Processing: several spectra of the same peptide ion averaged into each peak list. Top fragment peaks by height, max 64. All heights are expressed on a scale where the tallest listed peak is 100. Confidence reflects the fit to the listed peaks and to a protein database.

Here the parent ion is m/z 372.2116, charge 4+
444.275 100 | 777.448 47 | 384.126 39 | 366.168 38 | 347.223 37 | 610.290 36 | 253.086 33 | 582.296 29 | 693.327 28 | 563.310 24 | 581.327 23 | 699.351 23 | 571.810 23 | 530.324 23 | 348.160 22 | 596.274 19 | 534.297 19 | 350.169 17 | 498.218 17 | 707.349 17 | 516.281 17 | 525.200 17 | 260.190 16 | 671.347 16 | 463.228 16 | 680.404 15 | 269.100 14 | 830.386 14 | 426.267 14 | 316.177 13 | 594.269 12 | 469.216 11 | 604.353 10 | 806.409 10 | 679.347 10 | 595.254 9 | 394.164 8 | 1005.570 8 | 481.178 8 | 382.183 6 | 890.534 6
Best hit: VLMHDIPVHPSLK (prob. 99%)
Modifications: none
Elemental formula: C68H112N18O17S
Matched intensity: 51%
Backbone bonds with an ion: 9 of 12
Residues whose order the peaks leave open: V1-M3, L12-K13
Interpreted peaks: 260.190 = y2 | 347.223 = y3 | 366.168 = internal HDI | 382.183 = internal LMH | 384.126 = internal MHD | 426.267 = y4-H2O | 444.275 = y4 | 463.228 = internal HDIP | 563.310 = y5-H2O | 571.810 = y10^2+ | 581.327 = y5 | 596.274 = b5 | 680.404 = y6 | 777.448 = y7 | 806.409 = b7 | 890.534 = y8 | 1005.570 = y9

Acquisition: Sample origin: Zea mays. The technique used to fragment the peptides was CID.